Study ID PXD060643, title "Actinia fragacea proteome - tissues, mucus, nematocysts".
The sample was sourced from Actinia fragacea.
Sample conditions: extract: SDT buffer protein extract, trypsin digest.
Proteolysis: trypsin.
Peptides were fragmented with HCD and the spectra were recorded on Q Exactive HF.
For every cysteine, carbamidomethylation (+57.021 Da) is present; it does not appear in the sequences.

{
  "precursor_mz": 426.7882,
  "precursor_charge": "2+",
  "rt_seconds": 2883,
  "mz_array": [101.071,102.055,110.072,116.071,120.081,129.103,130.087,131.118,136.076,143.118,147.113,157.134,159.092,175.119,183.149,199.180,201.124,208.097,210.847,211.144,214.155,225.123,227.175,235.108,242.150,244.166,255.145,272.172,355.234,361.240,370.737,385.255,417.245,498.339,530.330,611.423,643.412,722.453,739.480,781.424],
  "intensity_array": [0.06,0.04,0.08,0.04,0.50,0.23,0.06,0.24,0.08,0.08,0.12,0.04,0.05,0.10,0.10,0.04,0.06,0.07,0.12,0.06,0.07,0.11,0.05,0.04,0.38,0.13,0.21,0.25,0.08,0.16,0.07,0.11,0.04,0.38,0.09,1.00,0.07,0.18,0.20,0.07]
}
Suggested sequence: IQLLIPR
Confidence: 99%
Other possibilities: none in contention
Modifications: none
Calculated monoisotopic mass: 851.5593 Da
Share of listed intensity explained: 58%
Cleavages seen: 6 of 6
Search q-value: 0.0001
Observed mass: 851.562 Da
Stretches of unproven order: none
Ions assigned: 175.119 (y1); 272.172 (y2); 385.255 (y3); 498.339 (y4); 611.423 (y5); 739.480 (y6); 242.150 (b2); 355.234 (b3); 255.145 (y2-NH3); 722.453 (y6-NH3); 225.123 (b2-NH3); 214.155 (a2); 183.149 (IP-CO internal); 199.180 (LL-CO internal); 211.144 (IP internal); 227.175 (LL internal); 101.071 (imm(Q))